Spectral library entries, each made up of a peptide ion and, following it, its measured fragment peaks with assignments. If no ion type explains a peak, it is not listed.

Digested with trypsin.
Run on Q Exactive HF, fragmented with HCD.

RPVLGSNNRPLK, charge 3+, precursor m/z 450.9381
112.088 77 imm(R-17)
129.103 999 y1-18
130.087 569 y1-17
147.113 490 y1
169.134 113 internal PV-28
183.150 234 internal PL-28
197.129 78 internal PV
211.145 69 internal PL
254.162 106 b2
353.230 514 b3
357.251 87 y3
438.319 74 a4
445.264 131 precursor-17^3+
466.315 108 b4
489.270 75 b9-17^2+
497.782 319 b9^2+
523.337 259 b5
546.310 87 b10^2+
588.853 719 y11-18^2+
594.340 73 b11-17^2+
602.851 318 b11^2+
610.370 162 b6
627.396 146 y5
724.411 106 b7
741.438 110 y6
868.465 68 y8-17
885.493 125 y8
Match confidence: very strong, 99%

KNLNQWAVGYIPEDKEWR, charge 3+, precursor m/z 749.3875
159.092 102 imm(W)
175.120 79 y1
226.119 69 b2-17
244.130 99 internal DK
361.200 154 y2
480.234 366 y7^2+
618.338 171 y4
733.365 121 y5
855.451 115 b7
862.407 93 y6
954.521 59 b8
959.460 999 y7
1011.540 217 b9
1072.548 66 y8
1174.604 152 b10
1292.630 110 y10
Match confidence: very strong, 99%

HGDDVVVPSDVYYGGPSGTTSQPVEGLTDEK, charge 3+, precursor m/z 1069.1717
258.146 56 y2-18
276.156 88 y2
300.120 102 internal PSD
391.183 57 y3
399.189 80 internal VPSD
425.143 73 b4
492.231 167 y4
496.216 47 a5
524.211 149 b5
562.252 58 internal PSDVY
595.285 63 a6
623.280 414 b6
662.337 237 y6
694.353 145 a7
704.338 48 b7-18
722.349 999 b7
773.364 48 y7-18
791.380 176 y7
823.401 88 y16^2+
969.491 50 y9-18
987.501 740 y9
1021.461 132 b10
1098.534 82 y10-17
1115.561 44 y10
1120.530 182 b11
1202.593 131 y11
1283.594 152 b12
1303.641 120 y12
1404.690 59 y13
1446.657 111 b13
1461.716 68 y14
1503.678 67 b14
1560.699 101 b15
1645.796 86 y16
1702.817 48 y17
1759.839 117 y18
1922.903 42 y19
Match confidence: very strong, 99%